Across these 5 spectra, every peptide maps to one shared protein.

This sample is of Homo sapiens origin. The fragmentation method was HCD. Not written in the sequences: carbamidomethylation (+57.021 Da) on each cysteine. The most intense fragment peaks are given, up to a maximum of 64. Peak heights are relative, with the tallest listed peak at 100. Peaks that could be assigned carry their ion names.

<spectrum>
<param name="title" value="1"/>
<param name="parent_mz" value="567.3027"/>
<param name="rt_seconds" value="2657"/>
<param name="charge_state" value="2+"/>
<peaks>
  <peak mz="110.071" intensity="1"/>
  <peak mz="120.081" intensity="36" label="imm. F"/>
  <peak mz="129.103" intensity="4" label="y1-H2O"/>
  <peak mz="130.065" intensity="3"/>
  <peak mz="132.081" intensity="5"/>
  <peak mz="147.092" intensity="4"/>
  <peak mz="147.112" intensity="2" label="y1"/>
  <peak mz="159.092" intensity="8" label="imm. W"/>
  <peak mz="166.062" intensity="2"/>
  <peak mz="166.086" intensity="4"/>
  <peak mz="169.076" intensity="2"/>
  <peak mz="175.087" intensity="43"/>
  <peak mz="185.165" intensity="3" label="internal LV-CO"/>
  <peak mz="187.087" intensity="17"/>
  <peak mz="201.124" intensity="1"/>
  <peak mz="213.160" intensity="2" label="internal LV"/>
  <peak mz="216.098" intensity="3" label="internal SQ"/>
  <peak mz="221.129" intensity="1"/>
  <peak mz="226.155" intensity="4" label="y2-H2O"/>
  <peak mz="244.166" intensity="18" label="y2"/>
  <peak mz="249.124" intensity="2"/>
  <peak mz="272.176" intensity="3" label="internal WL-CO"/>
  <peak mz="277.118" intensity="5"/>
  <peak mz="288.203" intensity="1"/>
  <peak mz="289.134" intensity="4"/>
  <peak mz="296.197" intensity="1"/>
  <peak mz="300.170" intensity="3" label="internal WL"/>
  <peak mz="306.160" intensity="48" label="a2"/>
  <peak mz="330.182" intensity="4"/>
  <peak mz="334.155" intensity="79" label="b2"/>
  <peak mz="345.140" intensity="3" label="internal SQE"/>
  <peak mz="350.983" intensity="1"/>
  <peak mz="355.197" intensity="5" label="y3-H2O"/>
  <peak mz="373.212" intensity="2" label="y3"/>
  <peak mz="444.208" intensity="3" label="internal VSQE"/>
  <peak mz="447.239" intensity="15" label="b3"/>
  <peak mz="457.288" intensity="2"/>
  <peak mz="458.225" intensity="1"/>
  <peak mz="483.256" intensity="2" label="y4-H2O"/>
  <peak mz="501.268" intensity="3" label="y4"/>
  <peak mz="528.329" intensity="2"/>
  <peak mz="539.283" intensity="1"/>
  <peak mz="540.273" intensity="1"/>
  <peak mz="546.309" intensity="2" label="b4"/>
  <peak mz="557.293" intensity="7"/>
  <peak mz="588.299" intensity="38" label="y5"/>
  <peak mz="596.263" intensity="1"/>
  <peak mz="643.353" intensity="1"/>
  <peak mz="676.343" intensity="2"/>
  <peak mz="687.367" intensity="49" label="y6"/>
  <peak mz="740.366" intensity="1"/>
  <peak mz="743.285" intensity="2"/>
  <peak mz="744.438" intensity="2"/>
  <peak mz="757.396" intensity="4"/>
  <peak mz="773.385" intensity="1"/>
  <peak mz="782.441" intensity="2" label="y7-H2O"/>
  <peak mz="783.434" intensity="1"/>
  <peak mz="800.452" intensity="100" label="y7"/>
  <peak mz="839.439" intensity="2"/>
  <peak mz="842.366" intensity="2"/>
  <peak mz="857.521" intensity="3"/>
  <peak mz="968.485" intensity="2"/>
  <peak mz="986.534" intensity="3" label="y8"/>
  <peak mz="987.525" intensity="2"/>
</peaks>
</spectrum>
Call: FWLVSQEPK (99%)

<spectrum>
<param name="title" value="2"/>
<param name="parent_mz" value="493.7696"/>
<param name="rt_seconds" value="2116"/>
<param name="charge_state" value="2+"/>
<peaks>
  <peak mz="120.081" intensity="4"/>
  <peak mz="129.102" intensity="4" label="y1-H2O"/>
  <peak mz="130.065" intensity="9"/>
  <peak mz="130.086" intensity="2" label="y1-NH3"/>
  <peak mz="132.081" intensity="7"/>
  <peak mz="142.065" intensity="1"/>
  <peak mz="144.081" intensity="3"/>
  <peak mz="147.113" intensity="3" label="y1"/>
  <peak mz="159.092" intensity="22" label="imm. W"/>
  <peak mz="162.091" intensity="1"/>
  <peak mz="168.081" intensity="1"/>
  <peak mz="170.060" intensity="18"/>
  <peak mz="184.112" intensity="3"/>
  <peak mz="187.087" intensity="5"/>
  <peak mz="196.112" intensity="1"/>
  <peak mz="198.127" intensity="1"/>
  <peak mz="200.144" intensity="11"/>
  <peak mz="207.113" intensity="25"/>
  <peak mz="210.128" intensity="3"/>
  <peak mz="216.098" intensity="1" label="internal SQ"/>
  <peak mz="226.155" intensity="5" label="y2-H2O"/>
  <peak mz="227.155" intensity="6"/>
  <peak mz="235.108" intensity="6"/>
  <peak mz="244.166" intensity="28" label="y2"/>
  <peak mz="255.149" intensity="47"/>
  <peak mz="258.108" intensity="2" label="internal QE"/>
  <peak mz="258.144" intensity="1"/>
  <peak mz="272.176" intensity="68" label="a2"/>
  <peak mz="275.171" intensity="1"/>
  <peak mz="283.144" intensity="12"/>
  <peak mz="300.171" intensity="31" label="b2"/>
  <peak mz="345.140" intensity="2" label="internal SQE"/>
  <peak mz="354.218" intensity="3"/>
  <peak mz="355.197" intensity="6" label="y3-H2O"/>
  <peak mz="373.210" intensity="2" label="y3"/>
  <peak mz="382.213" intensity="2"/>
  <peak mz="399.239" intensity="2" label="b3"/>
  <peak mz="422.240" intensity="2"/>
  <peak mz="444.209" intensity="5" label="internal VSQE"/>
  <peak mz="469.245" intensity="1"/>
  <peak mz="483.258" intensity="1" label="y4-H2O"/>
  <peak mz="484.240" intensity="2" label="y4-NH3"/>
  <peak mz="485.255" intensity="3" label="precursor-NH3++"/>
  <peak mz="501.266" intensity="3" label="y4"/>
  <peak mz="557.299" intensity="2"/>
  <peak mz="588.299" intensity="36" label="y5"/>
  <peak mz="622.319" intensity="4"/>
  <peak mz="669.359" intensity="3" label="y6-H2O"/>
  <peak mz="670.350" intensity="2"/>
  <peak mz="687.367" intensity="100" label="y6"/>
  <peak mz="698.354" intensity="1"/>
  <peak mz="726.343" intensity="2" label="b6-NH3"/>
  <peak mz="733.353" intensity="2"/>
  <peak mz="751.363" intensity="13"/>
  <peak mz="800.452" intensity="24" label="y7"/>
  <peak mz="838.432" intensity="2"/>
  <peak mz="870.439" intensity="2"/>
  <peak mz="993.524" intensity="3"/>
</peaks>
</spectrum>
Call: WLVSQEPK (99%)

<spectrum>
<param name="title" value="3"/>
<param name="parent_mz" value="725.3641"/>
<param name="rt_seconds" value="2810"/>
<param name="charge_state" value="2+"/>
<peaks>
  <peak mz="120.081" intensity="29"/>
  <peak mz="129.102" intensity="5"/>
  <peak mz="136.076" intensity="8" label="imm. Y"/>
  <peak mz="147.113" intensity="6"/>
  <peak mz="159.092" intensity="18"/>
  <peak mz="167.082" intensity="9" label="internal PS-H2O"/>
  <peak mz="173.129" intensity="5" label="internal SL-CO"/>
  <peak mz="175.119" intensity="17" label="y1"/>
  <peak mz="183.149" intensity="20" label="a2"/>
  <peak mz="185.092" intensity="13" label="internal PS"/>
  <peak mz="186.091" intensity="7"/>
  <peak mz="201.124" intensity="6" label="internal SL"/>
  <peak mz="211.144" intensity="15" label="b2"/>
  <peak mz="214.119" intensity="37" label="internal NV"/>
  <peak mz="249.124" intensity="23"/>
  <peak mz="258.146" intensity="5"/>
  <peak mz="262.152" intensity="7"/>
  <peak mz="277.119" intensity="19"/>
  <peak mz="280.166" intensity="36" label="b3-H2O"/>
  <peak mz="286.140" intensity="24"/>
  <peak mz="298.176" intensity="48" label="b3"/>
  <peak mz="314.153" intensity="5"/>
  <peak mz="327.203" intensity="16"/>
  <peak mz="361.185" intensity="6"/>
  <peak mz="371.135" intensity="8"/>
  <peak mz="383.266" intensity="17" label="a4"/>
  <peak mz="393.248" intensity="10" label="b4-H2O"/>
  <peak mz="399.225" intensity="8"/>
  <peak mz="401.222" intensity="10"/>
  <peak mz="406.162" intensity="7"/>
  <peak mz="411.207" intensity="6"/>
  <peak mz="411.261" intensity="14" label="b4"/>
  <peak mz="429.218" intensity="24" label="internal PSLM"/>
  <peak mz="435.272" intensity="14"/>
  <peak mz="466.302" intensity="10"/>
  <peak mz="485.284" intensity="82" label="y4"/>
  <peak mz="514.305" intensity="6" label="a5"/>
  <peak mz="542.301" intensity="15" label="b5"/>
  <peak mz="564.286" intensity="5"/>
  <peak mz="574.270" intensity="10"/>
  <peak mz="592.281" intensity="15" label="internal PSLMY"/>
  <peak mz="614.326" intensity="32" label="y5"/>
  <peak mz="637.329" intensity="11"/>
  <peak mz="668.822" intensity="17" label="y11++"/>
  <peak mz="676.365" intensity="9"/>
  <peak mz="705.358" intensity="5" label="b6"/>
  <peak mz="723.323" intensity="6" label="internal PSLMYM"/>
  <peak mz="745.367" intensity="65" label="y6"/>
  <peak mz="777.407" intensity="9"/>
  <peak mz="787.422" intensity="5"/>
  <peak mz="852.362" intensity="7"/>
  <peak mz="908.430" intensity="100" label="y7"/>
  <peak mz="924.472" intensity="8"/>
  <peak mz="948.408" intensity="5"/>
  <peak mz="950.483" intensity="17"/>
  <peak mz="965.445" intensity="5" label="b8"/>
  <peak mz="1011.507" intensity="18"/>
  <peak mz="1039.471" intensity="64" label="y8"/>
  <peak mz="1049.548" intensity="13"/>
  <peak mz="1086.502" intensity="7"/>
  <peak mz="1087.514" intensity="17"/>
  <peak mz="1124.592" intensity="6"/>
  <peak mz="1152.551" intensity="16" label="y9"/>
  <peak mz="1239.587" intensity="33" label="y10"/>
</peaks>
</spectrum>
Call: IPSLMYMEPNVR (99%)

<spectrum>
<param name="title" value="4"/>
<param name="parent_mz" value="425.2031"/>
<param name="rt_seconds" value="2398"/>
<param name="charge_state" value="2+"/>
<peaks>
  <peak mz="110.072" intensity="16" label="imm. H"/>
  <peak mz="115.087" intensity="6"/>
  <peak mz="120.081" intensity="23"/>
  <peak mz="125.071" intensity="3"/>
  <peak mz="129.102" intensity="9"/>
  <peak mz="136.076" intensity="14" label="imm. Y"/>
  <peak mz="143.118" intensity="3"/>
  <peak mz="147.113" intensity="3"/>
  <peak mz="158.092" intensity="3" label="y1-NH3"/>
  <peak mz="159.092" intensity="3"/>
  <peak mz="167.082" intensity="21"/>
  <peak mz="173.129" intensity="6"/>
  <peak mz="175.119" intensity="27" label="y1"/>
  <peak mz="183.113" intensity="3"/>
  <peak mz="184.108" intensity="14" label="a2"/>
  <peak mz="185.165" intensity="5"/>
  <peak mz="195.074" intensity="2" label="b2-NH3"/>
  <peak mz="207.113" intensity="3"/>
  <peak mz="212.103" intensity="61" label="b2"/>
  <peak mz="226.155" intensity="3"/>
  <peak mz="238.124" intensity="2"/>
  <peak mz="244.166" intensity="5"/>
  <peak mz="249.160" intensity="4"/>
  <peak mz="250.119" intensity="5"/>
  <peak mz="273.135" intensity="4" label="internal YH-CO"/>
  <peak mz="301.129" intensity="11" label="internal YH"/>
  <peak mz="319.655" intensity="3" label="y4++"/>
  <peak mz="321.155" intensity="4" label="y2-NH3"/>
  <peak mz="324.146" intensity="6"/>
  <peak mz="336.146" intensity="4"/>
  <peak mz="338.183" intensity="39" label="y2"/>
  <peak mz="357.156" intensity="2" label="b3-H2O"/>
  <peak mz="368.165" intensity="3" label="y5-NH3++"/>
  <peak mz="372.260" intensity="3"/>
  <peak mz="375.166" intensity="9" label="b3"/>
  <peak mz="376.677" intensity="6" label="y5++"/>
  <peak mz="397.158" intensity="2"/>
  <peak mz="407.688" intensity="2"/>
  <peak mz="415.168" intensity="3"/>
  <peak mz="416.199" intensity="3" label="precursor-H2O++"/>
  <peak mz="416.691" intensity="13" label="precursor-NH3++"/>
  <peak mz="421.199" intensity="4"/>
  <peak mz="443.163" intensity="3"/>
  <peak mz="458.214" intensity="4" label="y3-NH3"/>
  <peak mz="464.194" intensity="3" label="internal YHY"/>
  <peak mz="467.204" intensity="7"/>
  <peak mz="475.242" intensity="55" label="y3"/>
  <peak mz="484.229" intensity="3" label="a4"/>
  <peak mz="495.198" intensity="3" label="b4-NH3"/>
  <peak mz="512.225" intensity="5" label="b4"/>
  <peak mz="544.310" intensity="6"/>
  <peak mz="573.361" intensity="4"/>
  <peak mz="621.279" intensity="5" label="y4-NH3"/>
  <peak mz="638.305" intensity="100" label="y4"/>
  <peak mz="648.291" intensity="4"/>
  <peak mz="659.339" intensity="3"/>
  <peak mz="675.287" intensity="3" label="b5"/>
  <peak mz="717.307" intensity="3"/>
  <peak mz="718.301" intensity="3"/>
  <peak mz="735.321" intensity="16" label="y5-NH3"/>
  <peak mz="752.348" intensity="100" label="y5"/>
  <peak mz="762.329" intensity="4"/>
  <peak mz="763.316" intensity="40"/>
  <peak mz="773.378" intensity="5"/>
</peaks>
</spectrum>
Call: PNYHYR (98%)

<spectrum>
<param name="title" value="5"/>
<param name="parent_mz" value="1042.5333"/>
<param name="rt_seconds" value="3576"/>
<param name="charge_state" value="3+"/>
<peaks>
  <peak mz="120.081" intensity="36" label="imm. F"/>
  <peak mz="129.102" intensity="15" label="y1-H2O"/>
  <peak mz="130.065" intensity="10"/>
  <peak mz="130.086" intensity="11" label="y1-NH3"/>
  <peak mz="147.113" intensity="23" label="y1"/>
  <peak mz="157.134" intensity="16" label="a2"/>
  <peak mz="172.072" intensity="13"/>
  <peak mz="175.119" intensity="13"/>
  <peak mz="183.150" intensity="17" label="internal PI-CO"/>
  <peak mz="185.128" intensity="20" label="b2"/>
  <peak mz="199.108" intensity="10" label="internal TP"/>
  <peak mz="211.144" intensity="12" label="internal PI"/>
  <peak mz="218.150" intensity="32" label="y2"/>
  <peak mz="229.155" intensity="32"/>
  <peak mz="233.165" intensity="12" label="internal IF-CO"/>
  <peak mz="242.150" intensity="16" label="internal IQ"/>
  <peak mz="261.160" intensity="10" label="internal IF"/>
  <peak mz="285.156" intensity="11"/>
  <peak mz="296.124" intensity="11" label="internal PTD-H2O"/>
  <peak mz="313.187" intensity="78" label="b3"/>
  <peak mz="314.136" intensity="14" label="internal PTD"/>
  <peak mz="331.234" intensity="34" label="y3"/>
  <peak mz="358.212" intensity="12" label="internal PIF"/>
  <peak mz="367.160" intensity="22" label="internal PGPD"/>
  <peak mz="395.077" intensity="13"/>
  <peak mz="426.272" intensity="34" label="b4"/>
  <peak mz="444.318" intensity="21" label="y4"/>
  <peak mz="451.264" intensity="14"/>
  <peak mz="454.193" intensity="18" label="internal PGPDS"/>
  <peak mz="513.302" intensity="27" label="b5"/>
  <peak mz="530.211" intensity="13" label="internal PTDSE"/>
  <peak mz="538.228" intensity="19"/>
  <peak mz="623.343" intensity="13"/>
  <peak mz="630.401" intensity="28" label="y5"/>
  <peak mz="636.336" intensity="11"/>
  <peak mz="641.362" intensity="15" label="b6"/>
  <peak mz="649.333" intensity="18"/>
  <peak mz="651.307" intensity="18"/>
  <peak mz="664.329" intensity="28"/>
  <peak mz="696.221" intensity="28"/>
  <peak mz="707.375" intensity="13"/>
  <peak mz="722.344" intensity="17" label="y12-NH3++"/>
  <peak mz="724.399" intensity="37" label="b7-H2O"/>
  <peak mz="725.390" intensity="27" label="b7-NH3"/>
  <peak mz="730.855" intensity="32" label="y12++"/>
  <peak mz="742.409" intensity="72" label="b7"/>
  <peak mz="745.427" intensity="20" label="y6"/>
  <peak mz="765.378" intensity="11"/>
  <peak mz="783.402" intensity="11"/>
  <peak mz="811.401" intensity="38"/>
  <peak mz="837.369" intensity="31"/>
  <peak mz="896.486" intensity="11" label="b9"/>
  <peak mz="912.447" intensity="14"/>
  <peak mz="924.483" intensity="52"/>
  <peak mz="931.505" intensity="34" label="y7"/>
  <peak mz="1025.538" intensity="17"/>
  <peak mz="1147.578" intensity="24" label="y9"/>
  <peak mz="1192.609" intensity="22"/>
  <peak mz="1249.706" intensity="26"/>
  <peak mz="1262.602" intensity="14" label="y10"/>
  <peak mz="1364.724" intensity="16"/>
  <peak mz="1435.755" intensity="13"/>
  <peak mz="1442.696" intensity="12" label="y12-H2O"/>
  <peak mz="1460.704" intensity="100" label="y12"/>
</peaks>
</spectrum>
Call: AIQLSQTPGPDSPIFLPTDSEWDWLLAK (99%)

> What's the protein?
Hydroperoxide isomerase ALOXE3 (ALOXE3, Q9BYJ1).

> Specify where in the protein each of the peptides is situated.
IPSLMYMEPNVR (200-211), AIQLSQTPGPDSPIFLPTDSEWDWLLAK (365-392), PNYHYR (504-509), FWLVSQEPK (642-650), WLVSQEPK (643-650).

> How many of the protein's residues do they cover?
8%, that is 55 of 711 residues.